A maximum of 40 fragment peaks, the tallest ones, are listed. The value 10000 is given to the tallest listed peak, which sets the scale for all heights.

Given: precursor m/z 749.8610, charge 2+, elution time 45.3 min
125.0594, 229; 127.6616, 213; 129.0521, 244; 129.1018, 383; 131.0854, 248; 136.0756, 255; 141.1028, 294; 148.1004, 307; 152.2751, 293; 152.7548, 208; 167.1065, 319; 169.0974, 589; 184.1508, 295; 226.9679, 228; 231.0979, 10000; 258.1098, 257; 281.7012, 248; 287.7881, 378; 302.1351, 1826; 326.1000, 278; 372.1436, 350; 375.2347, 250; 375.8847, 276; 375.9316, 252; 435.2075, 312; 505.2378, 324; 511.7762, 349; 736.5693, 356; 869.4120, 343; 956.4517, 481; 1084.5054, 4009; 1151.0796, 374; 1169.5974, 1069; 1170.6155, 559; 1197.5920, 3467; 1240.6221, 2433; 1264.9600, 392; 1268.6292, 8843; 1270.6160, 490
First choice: [+42.0106]-AEEQVNRSAGLAPD - highly likely, 90%
Molecular formula: C61H99N19O25 | Theoretical neutral mass: 1497.7060 Da | Error: +1.0 ppm | Share of listed intensity explained: 77% | Bond coverage: 6 of 13 | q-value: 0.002 | Protein's organism: Homo sapiens | Precursor neutral mass: 1497.707 Da
Peak annotations: y2 at 231.0979 | y3 at 302.1351 | b3 at 372.1436 | b7 at 869.4120 | b7^2 at 435.2075 | b8 at 956.4517 | b10 at 1084.5054 | b11 at 1197.5920 | b12 at 1268.6292 | b9-H2O^2 at 505.2378 | a11 at 1169.5974 | internal AP-CO at 141.1028 | internal AP at 169.0974 | internal EQ at 258.1098

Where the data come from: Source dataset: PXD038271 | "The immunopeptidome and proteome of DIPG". The origin of the sample is Homo sapiens. Immunopeptidomics of patient-derived diffuse intrinsic pontine glioma (DIPG) cell lines to find HLA class I-presented peptide targets for immunotherapy. Four HLA-A*02:01-positive cell lines were lysed and HLA complexes captured sequentially, first with the anti-HLA-A2 antibody BB7.2, then with the pan class I antibody W6/32, giving one run per antibody per line. Cell pellets lysed in IGEPAL buffer; serial immunoaffinity capture (BB7.2 then W6/32); acid elution, 5 kDa filter, C18 desalting, iRT spike; nanoLC-MS/MS on Q Exactive Plus, DDA, HCD. Sample conditions: strain: SU-DIPG38; material: cultured cells; health: diffuse intrinsic pontine glioma; medium: tumor stem medium; extract: HLA-A2 peptide pull-down (BB7.2); method: Q Exactive Plus, nanoLC-MS/MS DDA. Data were acquired on peptides that had not been treated with a protease.